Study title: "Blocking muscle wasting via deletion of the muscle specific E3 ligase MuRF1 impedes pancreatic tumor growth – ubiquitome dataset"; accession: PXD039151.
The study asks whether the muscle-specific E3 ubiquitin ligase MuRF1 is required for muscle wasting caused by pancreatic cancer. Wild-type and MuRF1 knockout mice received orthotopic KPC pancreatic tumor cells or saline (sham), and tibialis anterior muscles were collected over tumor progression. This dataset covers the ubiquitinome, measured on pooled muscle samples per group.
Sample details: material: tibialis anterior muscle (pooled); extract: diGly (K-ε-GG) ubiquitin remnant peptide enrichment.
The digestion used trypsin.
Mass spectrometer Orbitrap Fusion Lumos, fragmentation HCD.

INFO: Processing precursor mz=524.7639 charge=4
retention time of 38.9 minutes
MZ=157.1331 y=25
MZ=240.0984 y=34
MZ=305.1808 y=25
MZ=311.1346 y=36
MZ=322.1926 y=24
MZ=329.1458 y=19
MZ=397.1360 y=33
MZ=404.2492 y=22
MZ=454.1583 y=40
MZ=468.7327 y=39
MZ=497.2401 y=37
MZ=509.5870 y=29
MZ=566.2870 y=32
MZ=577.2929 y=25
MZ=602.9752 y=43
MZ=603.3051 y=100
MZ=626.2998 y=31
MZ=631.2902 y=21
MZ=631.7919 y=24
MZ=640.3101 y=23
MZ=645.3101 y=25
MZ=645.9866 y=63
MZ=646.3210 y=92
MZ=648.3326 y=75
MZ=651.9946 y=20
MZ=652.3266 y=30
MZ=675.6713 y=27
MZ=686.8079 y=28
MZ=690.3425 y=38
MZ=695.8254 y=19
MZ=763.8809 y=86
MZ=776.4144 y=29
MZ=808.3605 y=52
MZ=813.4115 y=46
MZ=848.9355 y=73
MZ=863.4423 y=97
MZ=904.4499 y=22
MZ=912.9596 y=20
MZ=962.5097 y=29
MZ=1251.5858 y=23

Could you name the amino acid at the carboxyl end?
Lysine (K)

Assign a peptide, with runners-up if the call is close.
  AAEQAVFKC(cam)EVSDEKVTGK | almost certain, 99%

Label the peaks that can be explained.
y8 = 863.44, y13^2 = 763.88, y15^2 = 848.94, y14^2 = 813.41, y12^2 = 690.34, int AEQ-H2O = 311.13, y15^3 = 566.29, y11^2 = 626.30, y17^3 M+1 = 652.33, y13^3 = 509.59, y9 = 962.51, y7 = 776.41, y18^3 = 675.67, y3 = 305.18, y6-H2O^2 = 322.19, y11 = 1251.59, y4 = 404.25, y16-NH3^2 = 904.45, y17^3 = 651.99, y16^2 = 912.96, int AEQ = 329.15

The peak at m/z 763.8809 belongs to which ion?
The peak at m/z 763.8809 is the ion y13^2, which here means the last 13 residues (FKCEVSDEKVTGK), charge 2+.

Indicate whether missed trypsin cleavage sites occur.
Missed cleavages: 2; C-terminal to K8 and K15.

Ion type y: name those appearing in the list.
y3, y4, y7, y8, y9, y11, y12, y13, y14, y15, y16, y17 and y18.